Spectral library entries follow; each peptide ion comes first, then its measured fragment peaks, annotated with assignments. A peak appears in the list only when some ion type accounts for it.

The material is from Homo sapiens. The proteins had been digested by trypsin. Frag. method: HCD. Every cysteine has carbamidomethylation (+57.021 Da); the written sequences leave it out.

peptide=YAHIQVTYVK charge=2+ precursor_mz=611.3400
101.072 | 61 imm(Q)
110.072 | 738 imm(H)
129.103 | 433 y1-H2O
130.087 | 280 y1-NH3
136.077 | 1000 imm(Y)
147.114 | 363 y1
173.130 | 140 internal VT-CO
201.125 | 70 internal VT
207.114 | 79 a2
209.105 | 55 internal AH
246.183 | 161 y2
251.152 | 58 internal HI
322.189 | 47 internal AHI
354.158 | 67 b3-H2O
372.169 | 338 b3
494.288 | 393 y8²⁺
529.809 | 48 y9²⁺
609.364 | 51 y5
712.382 | 57 b6
737.423 | 182 y6
795.418 | 153 b7-H2O
813.430 | 75 b7
850.509 | 223 y7
976.496 | 58 b8
P(correct): 0.99

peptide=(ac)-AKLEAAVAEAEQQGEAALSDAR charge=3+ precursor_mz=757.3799
175.119 | 93 y1
201.088 | 139 internal EA
225.123 | 70 b2-NH3
242.150 | 455 b2
246.155 | 563 y2
257.126 | 76 internal QQ
258.107 | 97 internal EQ
272.125 | 91 internal EAA
355.235 | 177 b3
361.186 | 105 y3
398.731 | 118 b8²⁺
448.215 | 377 y4
463.254 | 132 b9²⁺
484.281 | 171 b4
500.246 | 190 y10-H2O²⁺
561.297 | 511 y5
564.771 | 106 y11-NH3²⁺
626.355 | 577 b6
632.336 | 503 y6
703.372 | 492 y7
725.413 | 606 b7
832.411 | 177 y8
889.436 | 1000 y9
925.490 | 151 b9
1017.495 | 442 y10
1145.560 | 147 y11
1146.559 | 193 y11 13C
P(correct): 0.99